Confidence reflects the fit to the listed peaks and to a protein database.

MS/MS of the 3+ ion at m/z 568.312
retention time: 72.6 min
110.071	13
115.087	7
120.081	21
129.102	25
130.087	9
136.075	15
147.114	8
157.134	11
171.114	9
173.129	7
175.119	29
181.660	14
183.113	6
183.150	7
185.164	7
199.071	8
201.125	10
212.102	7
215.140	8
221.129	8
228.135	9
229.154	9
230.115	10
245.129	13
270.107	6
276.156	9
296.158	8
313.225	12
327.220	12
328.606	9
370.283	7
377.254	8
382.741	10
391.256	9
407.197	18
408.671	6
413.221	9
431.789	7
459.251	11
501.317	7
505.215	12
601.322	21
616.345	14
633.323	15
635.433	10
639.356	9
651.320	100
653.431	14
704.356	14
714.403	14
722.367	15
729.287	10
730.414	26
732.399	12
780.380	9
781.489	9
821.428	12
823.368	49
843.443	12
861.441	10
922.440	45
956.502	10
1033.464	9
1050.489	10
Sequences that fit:
* KKLPSVQVGDPFMEK (prob. 0.99)
Chemical formula: C77H127N19O22S | Monoisotopic mass: 1701.9124 Da | Intensity explained: 49% | Backbone bonds with an ion: 9 of 14 | From protein: Phosphoribosylformylglycinamidine synthase subunit PurL (purL, P9WHL7) | Protein positions: 258-272 | Taxon: Mycobacterium tuberculosis | Measured neutral mass: 1701.914 Da | Residues whose order the peaks leave open: P4-V6, G9-D10, P11-F12
Fragment matches: immonium F (120.081); b2++ (129.102); y1-NH3 (130.087); y1 (147.114); internal-VQ (228.135); internal-PF (245.129); internal-GDP (270.107); y2 (276.156); b6++ (327.220); b3 (370.283); b7-NH3++ (382.741); b7++ (391.256); y3 (407.197); internal-PFME (505.215); b6-H2O (635.433); y5 (651.320); b6 (653.431); b13++ (714.403); b7 (781.489); y7 (823.368); y8 (922.440); y9-NH3 (1033.464); y9 (1050.489)

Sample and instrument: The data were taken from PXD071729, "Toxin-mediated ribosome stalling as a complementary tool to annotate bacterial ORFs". The specimen is from Mycobacterium tuberculosis H37Rv. The proteins underwent trypsin digestion. The mass spectrometer used for acquisition was Orbitrap Eclipse.